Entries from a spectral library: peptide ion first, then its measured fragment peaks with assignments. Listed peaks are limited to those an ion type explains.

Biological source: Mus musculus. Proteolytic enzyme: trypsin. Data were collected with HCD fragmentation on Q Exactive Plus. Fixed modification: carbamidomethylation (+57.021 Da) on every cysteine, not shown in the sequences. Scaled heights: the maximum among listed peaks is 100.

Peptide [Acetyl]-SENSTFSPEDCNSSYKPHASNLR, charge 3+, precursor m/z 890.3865
226.081 12 EN-H2O internal
241.082 22 b2-H2O
244.091 16 EN internal
249.123 5 TF internal
259.091 6 b2
288.202 6 y2
345.140 5 a3
355.124 6 b3-H2O
373.136 24 b3
442.154 15 b4-H2O
460.162 20 b4
489.275 13 y4
543.201 22 b5-H2O
560.307 7 y5
690.271 6 b6-H2O
767.360 15 y13(2+)
794.427 100 y7
824.871 6 y14(2+)
922.513 16 y8
929.411 12 y16-NH3(2+)
937.925 83 y16(2+)
972.932 7 y17-NH3(2+)
981.435 55 y17(2+)
1045.965 4 y18-H2O(2+)
1054.974 30 y18(2+)
1085.582 6 y9
1105.494 20 y19(2+)
1149.031 4 y20(2+)
1172.616 5 y10
1259.631 6 y11
Confidence: 0.99